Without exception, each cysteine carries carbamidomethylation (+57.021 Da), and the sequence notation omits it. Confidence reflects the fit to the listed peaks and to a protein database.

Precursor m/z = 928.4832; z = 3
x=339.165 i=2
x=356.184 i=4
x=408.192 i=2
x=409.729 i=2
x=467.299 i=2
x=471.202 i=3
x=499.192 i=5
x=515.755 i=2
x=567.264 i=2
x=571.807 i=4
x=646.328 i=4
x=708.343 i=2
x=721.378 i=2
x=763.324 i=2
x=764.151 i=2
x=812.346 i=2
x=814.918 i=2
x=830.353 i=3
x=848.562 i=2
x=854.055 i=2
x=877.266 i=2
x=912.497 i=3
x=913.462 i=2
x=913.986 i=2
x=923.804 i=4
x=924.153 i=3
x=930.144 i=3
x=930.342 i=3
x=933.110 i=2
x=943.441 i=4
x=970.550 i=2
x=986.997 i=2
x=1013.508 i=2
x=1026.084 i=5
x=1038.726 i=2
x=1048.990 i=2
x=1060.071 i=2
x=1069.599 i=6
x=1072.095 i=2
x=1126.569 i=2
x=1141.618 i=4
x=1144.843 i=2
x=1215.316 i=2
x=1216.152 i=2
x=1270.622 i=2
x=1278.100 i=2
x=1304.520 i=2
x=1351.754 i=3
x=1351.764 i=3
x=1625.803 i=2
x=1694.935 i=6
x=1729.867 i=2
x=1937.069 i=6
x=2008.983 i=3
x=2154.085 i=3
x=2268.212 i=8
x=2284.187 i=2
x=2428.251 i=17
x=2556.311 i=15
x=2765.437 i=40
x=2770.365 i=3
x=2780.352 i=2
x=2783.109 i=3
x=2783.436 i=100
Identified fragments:
2783.436,prec+
2428.251,y(21)+
2556.311,y(22)+
2268.212,y(20)+
1694.935,y(15)+
1937.069,y(17)+
499.192,b(4)-NH3+
1141.618,y(10)+
943.441,b(8)-NH3+
830.353,b(7)-NH3+
912.497,y(16)++
1351.754,y(12)+
1625.803,b(14)-NH3+
708.343,b(12)-NH3++
339.165,b(3)-NH3+
467.299,int. QKPL
Best match: QVQCMSLLESQKPLPDAVLEELQK (highly likely, 90%)
Mods: only the fixed ones; Molecular formula: C120H203N31O40S2; Explained intensity: 54%; Backbone bonds with an ion: 8 of 23; Protein: Superkiller complex protein 3 (Skic3, F8VPK0); Taxon: Mus musculus; Neutral mass: 2782.428 Da; Order not fixed by the main ion series: Q1-V2, M5-L7, S10-K12, P13-L14, P15-K24

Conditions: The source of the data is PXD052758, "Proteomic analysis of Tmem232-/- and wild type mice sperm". Species sampled: Mus musculus. Recorded for this sample: material: sperm from caudal epididymis; time: 8 weeks old; multiplexed genotypes: Tmem232 knockout and wild type. Enzyme used for proteolysis: trypsin. Which instrument? timsTOF Pro. Charge deconvolution was applied to those fragments whose charge was readable.